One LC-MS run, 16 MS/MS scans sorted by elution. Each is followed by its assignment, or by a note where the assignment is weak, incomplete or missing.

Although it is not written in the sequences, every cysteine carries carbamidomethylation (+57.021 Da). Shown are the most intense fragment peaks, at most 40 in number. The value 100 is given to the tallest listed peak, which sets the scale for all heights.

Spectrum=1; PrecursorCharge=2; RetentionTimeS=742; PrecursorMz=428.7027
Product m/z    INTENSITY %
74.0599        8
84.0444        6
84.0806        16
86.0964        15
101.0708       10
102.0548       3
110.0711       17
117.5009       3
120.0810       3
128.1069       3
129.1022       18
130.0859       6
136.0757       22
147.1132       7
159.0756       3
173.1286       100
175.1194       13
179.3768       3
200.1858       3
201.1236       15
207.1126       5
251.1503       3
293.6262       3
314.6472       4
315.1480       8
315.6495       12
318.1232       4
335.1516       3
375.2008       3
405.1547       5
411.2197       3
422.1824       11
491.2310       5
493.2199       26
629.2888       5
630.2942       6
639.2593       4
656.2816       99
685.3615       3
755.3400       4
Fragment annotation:
a1 74.0599
immonium Y 136.0757
internal AS 159.0756
a2 173.1286
y1 175.1194
b2 201.1236
y2-NH3 318.1232
y2 335.1516
y3-NH3 405.1547
y3 422.1824
y4 493.2199
y5-NH3 639.2593
y5 656.2816
Proposed sequence: TVYASCR
Reliability: 99%
Mods: only the fixed ones; Molecular formula: C35H57N11O12S; Calculated mass: 855.3909 Da; Mass error: -0.0 ppm; Neutral mass: 855.391 Da

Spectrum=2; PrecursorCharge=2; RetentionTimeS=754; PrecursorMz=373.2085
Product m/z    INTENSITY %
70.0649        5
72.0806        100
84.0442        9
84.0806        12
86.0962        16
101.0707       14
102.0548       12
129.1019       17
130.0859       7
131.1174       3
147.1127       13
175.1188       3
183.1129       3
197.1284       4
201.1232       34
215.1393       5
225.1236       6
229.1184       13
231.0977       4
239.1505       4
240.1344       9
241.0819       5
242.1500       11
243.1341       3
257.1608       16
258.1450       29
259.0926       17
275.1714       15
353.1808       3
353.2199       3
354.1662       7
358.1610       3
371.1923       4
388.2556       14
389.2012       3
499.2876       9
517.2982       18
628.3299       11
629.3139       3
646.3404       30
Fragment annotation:
immonium V 72.0806
immonium E-H2O 84.0442
immonium K-NH3 84.0806
immonium E 102.0548
y1-H2O 129.1019
y1-NH3 130.0859
y1 147.1127
a2 201.1232
b2 229.1184
internal EE-CO 231.0977
internal EE-H2O 241.0819
internal AAV 242.1500
internal EE 259.0926
b3 358.1610
internal EAAV 371.1923
y4 388.2556
y5-H2O 499.2876
y5 517.2982
y6-H2O 628.3299
y6-NH3 629.3139
y6 646.3404
Proposed sequence: VEEAAVK
Reliability: 45%
Could also be: EVEAAVK, probability 30%; other, probability 25%
The order of two neighbouring residues is in doubt.
Neutral mass: 744.402 Da

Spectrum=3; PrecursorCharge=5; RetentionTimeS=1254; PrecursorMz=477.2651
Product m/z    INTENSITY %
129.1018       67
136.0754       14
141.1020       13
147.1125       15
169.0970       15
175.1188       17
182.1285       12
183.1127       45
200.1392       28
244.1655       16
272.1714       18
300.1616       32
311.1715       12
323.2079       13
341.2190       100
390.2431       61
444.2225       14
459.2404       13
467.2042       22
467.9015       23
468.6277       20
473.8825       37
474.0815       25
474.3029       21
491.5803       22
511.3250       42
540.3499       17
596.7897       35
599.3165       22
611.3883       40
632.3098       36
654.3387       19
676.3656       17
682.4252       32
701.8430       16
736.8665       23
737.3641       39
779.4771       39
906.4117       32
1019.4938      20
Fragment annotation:
y1-H2O 129.1018
y1 147.1125
a2 200.1392
y2 244.1655
internal PAAA 311.1715
y3-H2O 323.2079
y3 341.2190
y8²⁺ 390.2431
y5 540.3499
y6 611.3883
y7 682.4252
b14-NH3²⁺ 701.8430
b15-H2O²⁺ 736.8665
b15-NH3²⁺ 737.3641
y8 779.4771
Proposed sequence: QVASAKPASNHQEAALPAAAKPPK
Reliability: 90%
Mods: none; Molecular formula: C104H172N32O32; Calculated mass: 2381.2815 Da; Mass error: +3.2 ppm; Neutral mass: 2381.289 Da

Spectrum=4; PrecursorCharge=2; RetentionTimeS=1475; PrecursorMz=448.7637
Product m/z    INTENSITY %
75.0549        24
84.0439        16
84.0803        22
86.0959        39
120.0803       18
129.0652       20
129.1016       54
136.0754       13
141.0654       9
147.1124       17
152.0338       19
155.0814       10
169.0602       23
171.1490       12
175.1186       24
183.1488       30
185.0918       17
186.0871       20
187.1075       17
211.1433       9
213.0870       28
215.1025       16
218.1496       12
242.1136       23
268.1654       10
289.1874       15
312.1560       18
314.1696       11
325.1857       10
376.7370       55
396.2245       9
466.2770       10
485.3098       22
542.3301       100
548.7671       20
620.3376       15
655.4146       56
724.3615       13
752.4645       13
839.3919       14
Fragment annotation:
immonium K-NH3 84.0803
immonium L/I 86.0959
y1-H2O 129.1016
y1 147.1124
internal GP 155.0814
internal PL-CO 183.1488
internal PL 211.1433
y2 218.1496
b3 242.1136
internal GPL 268.1654
y3 289.1874
internal GPLG 325.1857
y8²⁺ 376.7370
y5 485.3098
y6 542.3301
y7 655.4146
y8 752.4645
Proposed sequence: SGPLGPVAAK
Reliability: 99%
Mods: none; Molecular formula: C40H69N11O12; Calculated mass: 895.5127 Da; Mass error: +0.1 ppm; Neutral mass: 895.513 Da

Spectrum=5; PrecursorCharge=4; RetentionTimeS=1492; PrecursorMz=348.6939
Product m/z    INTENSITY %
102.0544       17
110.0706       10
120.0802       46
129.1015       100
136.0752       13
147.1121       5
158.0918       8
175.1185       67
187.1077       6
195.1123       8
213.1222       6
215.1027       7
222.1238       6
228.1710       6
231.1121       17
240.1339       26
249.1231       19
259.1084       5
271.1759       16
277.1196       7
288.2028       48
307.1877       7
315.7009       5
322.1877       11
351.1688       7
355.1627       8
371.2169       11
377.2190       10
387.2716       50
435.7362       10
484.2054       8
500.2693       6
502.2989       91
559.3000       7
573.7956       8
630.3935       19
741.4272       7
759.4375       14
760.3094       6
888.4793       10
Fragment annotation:
immonium E 102.0544
immonium F 120.0802
y1-NH3 158.0918
y1 175.1185
internal DV-CO 187.1077
internal DV 215.1027
b2 228.1710
internal EF-CO 249.1231
internal EF-H2O 259.1084
y2-NH3 271.1759
internal EF 277.1196
y2 288.2028
y5-NH3²⁺ 307.1877
y5²⁺ 315.7009
y6-H2O²⁺ 371.2169
y3 387.2716
y7-H2O²⁺ 435.7362
y4 502.2989
y9-H2O²⁺ 573.7956
y5 630.3935
y6-H2O 741.4272
y6 759.4375
y7 888.4793
Proposed sequence: VKEFEEKDVIR
Reliability: 99%
Mods: none; Molecular formula: C62H102N16O20; Calculated mass: 1390.7456 Da; Mass error: +0.6 ppm; Neutral mass: 1390.746 Da

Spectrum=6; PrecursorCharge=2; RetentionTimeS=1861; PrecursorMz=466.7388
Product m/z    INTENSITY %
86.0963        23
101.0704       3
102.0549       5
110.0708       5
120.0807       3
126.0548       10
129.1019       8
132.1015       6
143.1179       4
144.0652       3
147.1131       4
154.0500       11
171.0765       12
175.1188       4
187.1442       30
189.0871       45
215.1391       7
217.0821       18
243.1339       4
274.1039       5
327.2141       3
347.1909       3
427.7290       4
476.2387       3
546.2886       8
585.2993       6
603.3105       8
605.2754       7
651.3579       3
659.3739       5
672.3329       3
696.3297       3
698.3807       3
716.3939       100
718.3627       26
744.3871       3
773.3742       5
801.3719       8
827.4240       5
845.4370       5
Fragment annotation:
immonium L/I 86.0963
immonium E 102.0549
y1 132.1015
a2 189.0871
b2 217.0821
y2-H2O 243.1339
b3 274.1039
internal GIR 327.2141
y4 546.2886
y5 659.3739
b6 672.3329
y6-H2O 698.3807
y6 716.3939
a7 773.3742
b7 801.3719
y7-H2O 827.4240
y7 845.4370
Proposed sequence: SEGIREEL
Reliability: 99%
Mods: none; Molecular formula: C38H65N11O16; Calculated mass: 931.4611 Da; Mass error: +2.1 ppm; Neutral mass: 931.463 Da
Looks chimeric with: TLLEEAEK [z=2] - y1 147.1131, b2 215.1391, y3 347.1909, y4 476.2387, y5 605.2754, y6 718.3627

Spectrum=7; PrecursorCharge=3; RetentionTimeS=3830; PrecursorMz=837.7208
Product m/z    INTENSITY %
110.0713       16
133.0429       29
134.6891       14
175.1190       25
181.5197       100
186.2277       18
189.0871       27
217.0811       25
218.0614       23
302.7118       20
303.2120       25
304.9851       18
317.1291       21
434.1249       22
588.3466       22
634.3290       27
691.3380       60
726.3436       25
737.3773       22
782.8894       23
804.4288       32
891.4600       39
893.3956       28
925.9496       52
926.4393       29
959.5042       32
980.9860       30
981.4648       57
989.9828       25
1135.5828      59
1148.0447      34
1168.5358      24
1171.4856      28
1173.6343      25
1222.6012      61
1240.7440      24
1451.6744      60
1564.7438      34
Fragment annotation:
immonium C(cam) 133.0429
a2 189.0871
b2 217.0811
internal CG 218.0614
y2 303.2120
internal CGV 317.1291
y6 691.3380
y14²⁺ 726.3436
y15²⁺ 782.8894
y7 804.4288
y8 891.4600
y18²⁺ 925.9496
y19-H2O²⁺ 980.9860
y19-NH3²⁺ 981.4648
y19²⁺ 989.9828
y10 1135.5828
y22²⁺ 1148.0447
y11 1222.6012
y14 1451.6744
y15 1564.7438
Proposed sequence: SECGVQGTQLGGDSPFSLGSEDRK
Reliability: 90%
Mods: only the fixed ones; Molecular formula: C102H163N31O41S; Calculated mass: 2510.1343 Da; Mass error: +2.5 ppm; Neutral mass: 2510.141 Da

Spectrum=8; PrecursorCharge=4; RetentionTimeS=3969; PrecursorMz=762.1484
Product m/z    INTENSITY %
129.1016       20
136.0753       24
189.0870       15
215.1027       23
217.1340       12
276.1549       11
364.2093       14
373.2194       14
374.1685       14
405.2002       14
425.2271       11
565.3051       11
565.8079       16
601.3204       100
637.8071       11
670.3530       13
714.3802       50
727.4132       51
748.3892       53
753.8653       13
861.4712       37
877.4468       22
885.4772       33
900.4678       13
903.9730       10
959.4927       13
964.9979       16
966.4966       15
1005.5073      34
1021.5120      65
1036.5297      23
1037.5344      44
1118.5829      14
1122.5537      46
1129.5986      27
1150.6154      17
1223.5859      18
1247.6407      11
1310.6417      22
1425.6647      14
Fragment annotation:
immonium Y 136.0753
y6²⁺ 364.2093
y3 373.2194
y10²⁺ 565.3051
b6 714.3802
y6 727.4132
b7 877.4468
y8 885.4772
b8 1005.5073
b9 1118.5829
y10 1129.5986
b10 1247.6407
Proposed sequence: LREISDYQLEADKLNQPFGTPEKPTR
Reliability: 90%
Mods: none; Molecular formula: C134H213N37O44; Calculated mass: 3044.5567 Da; Mass error: +2.6 ppm; Neutral mass: 3044.564 Da

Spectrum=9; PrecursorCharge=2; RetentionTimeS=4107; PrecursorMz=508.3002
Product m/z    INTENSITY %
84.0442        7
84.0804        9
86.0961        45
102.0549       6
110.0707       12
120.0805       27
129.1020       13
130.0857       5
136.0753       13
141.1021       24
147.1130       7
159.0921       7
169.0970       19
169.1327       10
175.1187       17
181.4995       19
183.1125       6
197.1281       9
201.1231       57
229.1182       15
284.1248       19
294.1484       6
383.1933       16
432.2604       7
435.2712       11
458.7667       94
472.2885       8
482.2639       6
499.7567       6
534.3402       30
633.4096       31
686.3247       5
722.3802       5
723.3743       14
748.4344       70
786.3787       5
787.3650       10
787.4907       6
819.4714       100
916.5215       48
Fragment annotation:
immonium L/I 86.0961
immonium F 120.0805
internal PA-CO 141.1021
internal PA 169.0970
a2 169.1327
y1 175.1187
b2 197.1281
internal PAD 284.1248
b4 383.1933
y3 435.2712
y8²⁺ 458.7667
b5 482.2639
y4 534.3402
y5 633.4096
y6 748.4344
y7 819.4714
y8 916.5215
Proposed sequence: VPADVVFLR
Reliability: 99%
Mods: none; Molecular formula: C48H78N12O12; Calculated mass: 1014.5862 Da; Mass error: -0.4 ppm; Neutral mass: 1014.586 Da

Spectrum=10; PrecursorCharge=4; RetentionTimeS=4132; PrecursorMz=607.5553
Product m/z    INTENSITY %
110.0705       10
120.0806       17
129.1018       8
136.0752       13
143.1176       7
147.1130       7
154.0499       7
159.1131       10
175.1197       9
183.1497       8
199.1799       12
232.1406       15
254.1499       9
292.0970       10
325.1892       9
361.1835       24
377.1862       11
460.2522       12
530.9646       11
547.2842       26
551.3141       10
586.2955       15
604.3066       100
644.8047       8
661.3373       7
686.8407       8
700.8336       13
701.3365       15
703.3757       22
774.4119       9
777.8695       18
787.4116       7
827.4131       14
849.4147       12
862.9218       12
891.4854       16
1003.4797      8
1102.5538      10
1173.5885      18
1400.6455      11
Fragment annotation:
immonium H 110.0705
immonium F 120.0806
y1 175.1197
y2 232.1406
internal PGV 254.1499
b3 292.0970
internal PGVA 325.1892
y3 361.1835
y4 460.2522
y5 547.2842
y6-H2O 586.2955
y6 604.3066
b12²⁺ 700.8336
b12²⁺ isotope 701.3365
y7 703.3757
y8 774.4119
b14²⁺ 777.8695
b16²⁺ 862.9218
b12 1400.6455
Proposed sequence: SM(+15.99)GLFPDKEHELPGVAVGSVEGR
Reliability: 99%
Mods: oxidation on M2; Molecular formula: C105H167N29O35S; Calculated mass: 2426.1900 Da; Mass error: +0.9 ppm; Neutral mass: 2426.192 Da

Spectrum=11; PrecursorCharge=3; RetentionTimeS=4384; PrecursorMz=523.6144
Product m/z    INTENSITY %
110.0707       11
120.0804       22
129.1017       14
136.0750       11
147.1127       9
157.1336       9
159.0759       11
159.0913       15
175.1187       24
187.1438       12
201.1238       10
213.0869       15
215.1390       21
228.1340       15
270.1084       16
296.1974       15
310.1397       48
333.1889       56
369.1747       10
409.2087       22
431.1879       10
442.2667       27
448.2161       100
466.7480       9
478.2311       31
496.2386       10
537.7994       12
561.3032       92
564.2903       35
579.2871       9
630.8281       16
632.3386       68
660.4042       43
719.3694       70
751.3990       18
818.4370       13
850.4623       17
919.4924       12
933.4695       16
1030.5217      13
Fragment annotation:
internal SA 159.0759
y1 175.1187
a2 187.1438
internal TV 201.1238
internal PD 213.0869
b2 215.1390
internal VQ 228.1340
b3-H2O 296.1974
internal PPD 310.1397
y3 333.1889
internal PPDV 409.2087
y4-NH3 431.1879
b4 442.2667
y4 448.2161
internal PPDVS 496.2386
y5 561.3032
y11²⁺ 564.2903
y6 632.3386
y7 719.3694
b7 751.3990
y8 818.4370
b8 850.4623
b9-H2O 919.4924
y9 933.4695
y10 1030.5217
Proposed sequence: LTVQPPDVSALDSAR
Reliability: 99%
Mods: none; Molecular formula: C67H113N19O24; Calculated mass: 1567.8206 Da; Mass error: +0.5 ppm; Neutral mass: 1567.821 Da

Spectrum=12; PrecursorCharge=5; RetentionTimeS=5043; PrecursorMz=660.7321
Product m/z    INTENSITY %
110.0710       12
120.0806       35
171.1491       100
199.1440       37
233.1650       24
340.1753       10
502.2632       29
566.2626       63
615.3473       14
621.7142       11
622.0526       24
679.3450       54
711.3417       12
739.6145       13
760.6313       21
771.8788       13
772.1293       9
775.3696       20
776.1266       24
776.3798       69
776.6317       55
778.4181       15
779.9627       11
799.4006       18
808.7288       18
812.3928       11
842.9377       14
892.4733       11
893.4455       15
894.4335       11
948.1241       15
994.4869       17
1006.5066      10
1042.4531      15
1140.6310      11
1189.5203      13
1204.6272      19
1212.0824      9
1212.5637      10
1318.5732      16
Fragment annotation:
immonium H 110.0710
immonium F 120.0806
a2 171.1491
b2 199.1440
y7²⁺ 340.1753
y6-CH4SO 502.2632
y6 566.2626
y7-CH4SO 615.3473
y7 679.3450
y8 778.4181
y16²⁺ 842.9377
y17²⁺ 892.4733
y9 893.4455
y10 994.4869
y12-CH4SO 1140.6310
y12 1204.6272
Proposed sequence: VVFIDEHGLDDFEVSHQKPLTDVIGSM(+15.99)GAK
Reliability: 90%
Mods: oxidation on M27; Molecular formula: C146H227N37O48S; Calculated mass: 3298.6180 Da; Mass error: +1.9 ppm; Neutral mass: 3298.624 Da

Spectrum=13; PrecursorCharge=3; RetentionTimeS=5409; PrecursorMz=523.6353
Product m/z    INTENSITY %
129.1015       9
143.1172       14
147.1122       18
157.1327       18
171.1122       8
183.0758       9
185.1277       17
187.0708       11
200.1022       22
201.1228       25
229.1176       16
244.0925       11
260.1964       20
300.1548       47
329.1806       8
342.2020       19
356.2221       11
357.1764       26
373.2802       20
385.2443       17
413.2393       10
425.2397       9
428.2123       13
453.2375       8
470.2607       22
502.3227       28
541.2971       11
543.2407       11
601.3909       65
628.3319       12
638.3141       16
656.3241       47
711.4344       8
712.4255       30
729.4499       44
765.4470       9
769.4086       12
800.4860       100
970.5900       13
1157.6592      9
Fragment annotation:
y1-H2O 129.1015
internal IG-CO 143.1172
y1 147.1122
a2 157.1327
internal IG 171.1122
b2 185.1277
internal AD 187.0708
internal AQ 200.1022
internal DI-CO 201.1228
internal DI 229.1176
internal GEG 244.0925
y2 260.1964
b3 300.1548
internal VEL 342.2020
y6-H2O²⁺ 356.2221
internal QVE 357.1764
y3 373.2802
a4 385.2443
b4 413.2393
internal AQVE 428.2123
b5 470.2607
y4 502.3227
y5 601.3909
a7 628.3319
b7-H2O 638.3141
b7 656.3241
y6-H2O 711.4344
y6-NH3 712.4255
y6 729.4499
b8 769.4086
y7 800.4860
y9 970.5900
Proposed sequence: LADIGEGIAQVELLK
Reliability: 99%
Mods: none; Molecular formula: C70H121N17O23; Calculated mass: 1567.8821 Da; Mass error: +1.2 ppm; Neutral mass: 1567.884 Da

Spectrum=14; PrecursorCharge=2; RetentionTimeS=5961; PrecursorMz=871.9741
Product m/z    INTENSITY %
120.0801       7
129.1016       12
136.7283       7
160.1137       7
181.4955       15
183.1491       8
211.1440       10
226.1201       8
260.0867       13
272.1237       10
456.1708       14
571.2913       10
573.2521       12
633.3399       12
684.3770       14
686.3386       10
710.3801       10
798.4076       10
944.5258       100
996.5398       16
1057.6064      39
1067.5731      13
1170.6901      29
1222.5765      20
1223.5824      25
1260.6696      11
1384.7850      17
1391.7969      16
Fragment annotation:
y1-H2O 129.1016
internal LP-CO 183.1491
internal LP 211.1440
b3 260.0867
internal DGV 272.1237
b5-H2O 456.1708
internal PTICV 571.2913
b6 573.2521
y5 633.3399
y12-NH3²⁺ 684.3770
b7 686.3386
y8 944.5258
y9 1057.6064
y10 1170.6901
y12 1384.7850
Proposed sequence: SDGVDVLLPTICVLNK
Reliability: 90%
Mods: only the fixed ones; Molecular formula: C76H131N19O25S; Calculated mass: 1741.9284 Da; Mass error: +3.0 ppm; Neutral mass: 1741.934 Da

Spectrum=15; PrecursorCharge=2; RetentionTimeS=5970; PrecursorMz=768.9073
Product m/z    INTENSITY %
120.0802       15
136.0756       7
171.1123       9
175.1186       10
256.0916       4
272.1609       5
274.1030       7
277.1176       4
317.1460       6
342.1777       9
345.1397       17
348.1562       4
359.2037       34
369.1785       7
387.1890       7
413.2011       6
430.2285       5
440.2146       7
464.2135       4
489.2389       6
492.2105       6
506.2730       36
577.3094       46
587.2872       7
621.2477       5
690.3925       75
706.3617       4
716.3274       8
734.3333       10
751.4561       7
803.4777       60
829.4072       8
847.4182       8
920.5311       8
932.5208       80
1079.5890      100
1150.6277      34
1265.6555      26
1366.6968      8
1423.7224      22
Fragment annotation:
immonium F 120.0802
b2 171.1123
y1 175.1186
internal GTD-H2O 256.0916
b3 272.1609
internal GTD 274.1030
internal FE 277.1176
y3-NH3 342.1777
internal GTDA 345.1397
internal AFE 348.1562
y3 359.2037
b4-H2O 369.1785
b4 387.1890
b5-H2O 440.2146
y4 506.2730
y5 577.3094
b6-H2O 587.2872
y6 690.3925
b7-H2O 716.3274
b7 734.3333
y7 803.4777
b8-H2O 829.4072
b8 847.4182
y8 932.5208
y9 1079.5890
y10 1150.6277
y11 1265.6555
y12 1366.6968
y13 1423.7224
Proposed sequence: IGTDAFEILAFPSR
Reliability: 99%
Mods: none; Molecular formula: C71H109N17O21; Calculated mass: 1535.7984 Da; Mass error: +1.1 ppm; Neutral mass: 1535.800 Da

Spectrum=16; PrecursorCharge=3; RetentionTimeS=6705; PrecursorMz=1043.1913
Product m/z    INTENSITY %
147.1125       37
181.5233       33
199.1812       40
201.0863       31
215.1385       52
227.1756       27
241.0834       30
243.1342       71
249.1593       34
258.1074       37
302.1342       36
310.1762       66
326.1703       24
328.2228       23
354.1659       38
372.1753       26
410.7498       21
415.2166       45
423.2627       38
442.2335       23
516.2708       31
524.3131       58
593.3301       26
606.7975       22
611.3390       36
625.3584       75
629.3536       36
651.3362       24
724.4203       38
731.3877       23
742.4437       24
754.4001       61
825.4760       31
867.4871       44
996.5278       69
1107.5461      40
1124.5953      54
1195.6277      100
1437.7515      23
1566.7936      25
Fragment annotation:
y1 147.1125
a2 199.1812
internal AE 201.0863
internal LT 215.1385
b2 227.1756
internal EL 243.1342
internal QE 258.1074
internal TAE 302.1342
y2 310.1762
b3 328.2228
internal ELE-H2O 354.1659
internal ELE 372.1753
y3 423.2627
internal ELAQ 442.2335
y4 524.3131
b6-H2O 611.3390
y5 625.3584
b6 629.3536
b7-H2O 724.4203
b7 742.4437
y6 754.4001
b8-H2O 825.4760
y7 867.4871
y8 996.5278
y9-NH3 1107.5461
y9 1124.5953
y10 1195.6277
y12 1437.7515
y13 1566.7936
Proposed sequence: ILTAETLTGCSTAELEELAQELETTLYK
Reliability: 99%
Mods: only the fixed ones; Molecular formula: C135H223N31O51S; Calculated mass: 3126.5530 Da; Mass error: -0.3 ppm; Neutral mass: 3126.552 Da

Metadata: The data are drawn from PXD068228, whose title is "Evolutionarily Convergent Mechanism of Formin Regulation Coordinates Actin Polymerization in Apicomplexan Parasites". Taxonomy: Toxoplasma gondii ME49. Experimental condition: strain: ME49; extract: in-gel tryptic digest. Proteolytic enzyme: trypsin. Measurements were performed with Orbitrap Eclipse as the instrument.